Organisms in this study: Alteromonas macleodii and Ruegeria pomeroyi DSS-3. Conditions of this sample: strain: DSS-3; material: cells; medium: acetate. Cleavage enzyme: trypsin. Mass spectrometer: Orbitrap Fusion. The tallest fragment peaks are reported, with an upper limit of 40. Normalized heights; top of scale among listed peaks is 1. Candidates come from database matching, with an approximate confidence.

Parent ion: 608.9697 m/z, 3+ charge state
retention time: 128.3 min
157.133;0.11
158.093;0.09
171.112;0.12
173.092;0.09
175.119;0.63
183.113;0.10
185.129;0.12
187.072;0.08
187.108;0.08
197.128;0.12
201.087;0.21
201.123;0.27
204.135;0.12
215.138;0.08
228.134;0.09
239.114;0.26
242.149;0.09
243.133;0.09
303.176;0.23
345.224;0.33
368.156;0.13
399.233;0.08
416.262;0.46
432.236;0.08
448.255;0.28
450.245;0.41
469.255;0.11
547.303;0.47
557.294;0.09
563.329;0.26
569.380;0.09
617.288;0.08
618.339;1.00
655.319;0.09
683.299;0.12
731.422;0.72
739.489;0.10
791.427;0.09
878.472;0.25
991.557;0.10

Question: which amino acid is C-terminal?
Arginine (R).

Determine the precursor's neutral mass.
Multiplying (m/z − 1.00728) by 3 gives a neutral mass of 1823.887 Da.

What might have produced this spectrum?
LSEGVAEC[+57.0215]TFLAMAGIR
Conf.: 99%
Competing matches: none in contention

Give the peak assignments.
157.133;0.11 int LA-CO
158.093;0.09 y1-NH3
171.112;0.12 int VA
173.092;0.09 int AE-CO
175.119;0.63 y1
183.113;0.10 b2-H2O
185.129;0.12 int LA
187.072;0.08 int EG
187.108;0.08 unassigned
197.128;0.12 unassigned
201.087;0.21 int AE
201.123;0.27 b2
204.135;0.12 unassigned
215.138;0.08 unassigned
228.134;0.09 int GVA
239.114;0.26 unassigned
242.149;0.09 int AGI
243.133;0.09 unassigned
303.176;0.23 unassigned
345.224;0.33 y3
368.156;0.13 unassigned
399.233;0.08 y4-NH3
416.262;0.46 y4
432.236;0.08 unassigned
448.255;0.28 unassigned
450.245;0.41 unassigned
469.255;0.11 unassigned
547.303;0.47 y5
557.294;0.09 b6
563.329;0.26 unassigned
569.380;0.09 unassigned
617.288;0.08 unassigned
618.339;1.00 y6
655.319;0.09 unassigned
683.299;0.12 unassigned
731.422;0.72 y7
739.489;0.10 unassigned
791.427;0.09 unassigned
878.472;0.25 unassigned
991.557;0.10 unassigned

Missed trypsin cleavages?
Zero.

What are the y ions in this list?
y1, y3, y4, y5, y6 and y7.